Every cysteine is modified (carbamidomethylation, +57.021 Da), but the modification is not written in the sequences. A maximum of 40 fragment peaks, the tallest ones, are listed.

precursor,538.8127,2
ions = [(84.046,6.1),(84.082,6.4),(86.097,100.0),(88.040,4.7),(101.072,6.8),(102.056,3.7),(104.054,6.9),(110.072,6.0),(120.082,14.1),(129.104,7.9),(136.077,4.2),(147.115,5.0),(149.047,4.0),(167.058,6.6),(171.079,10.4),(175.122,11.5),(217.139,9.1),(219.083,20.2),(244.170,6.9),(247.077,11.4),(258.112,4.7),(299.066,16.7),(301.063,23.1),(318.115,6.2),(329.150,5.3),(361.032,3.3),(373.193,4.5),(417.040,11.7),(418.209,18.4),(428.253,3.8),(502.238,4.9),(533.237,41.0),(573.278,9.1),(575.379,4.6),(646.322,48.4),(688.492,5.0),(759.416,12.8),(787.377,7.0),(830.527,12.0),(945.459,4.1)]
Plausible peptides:
#1 DMAALLTTIK (prob. 40%)
Neutral mass: 1075.611 Da
Peaks accounted for:
mz,ion
147.115,y1
575.379,y5
247.077,b2
318.115,b3
502.238,b5
129.104,y1-H2O
88.040,a1
219.083,a2
84.082,immonium K-NH3
86.097,immonium L/I
104.054,immonium M

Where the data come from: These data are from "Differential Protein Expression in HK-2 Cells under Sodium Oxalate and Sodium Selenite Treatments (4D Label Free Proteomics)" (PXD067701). This one is from Homo sapiens. Sample details: strain: HK-2; material: cells; treatment: sodium oxalate. Proteolysis was carried out with trypsin. Instrument = Q Exactive; fragmentation = HCD.